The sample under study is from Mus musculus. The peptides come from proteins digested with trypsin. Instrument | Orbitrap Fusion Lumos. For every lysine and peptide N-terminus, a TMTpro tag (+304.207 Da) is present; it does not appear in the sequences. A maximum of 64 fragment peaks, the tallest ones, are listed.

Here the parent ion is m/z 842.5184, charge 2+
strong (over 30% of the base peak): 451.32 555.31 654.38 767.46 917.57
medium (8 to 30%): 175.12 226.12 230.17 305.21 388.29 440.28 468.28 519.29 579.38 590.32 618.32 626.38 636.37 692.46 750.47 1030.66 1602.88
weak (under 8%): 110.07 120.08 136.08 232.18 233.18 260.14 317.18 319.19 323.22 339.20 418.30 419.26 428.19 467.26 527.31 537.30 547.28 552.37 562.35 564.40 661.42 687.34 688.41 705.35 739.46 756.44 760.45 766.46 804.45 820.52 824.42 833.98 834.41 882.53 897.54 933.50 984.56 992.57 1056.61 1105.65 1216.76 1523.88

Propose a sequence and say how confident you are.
{"YSVIPQIQK": "secure, 99%"}

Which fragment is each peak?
{"imm Y": 136.08, "PQ internal": 226.12, "cleaved tag": 305.21, "IPQ internal": 339.20, "a1": 440.28, "y1": 451.32, "PQIQ internal": 467.26, "b1": 468.28, "a2": 527.31, "b2-H2O": 537.30, "b2": 555.31, "y2-NH3": 562.35, "y2": 579.38, "a3": 626.38, "b3-H2O": 636.37, "b3": 654.38, "y3": 692.46, "a4": 739.46, "b4": 767.46, "y4": 820.52, "y5": 917.57, "b6": 992.57, "y6": 1030.66, "b7": 1105.65, "y8": 1216.76}

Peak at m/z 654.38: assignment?
Peak m/z 654.38 -> b3: the first 3 residues (YSV), charge 1+.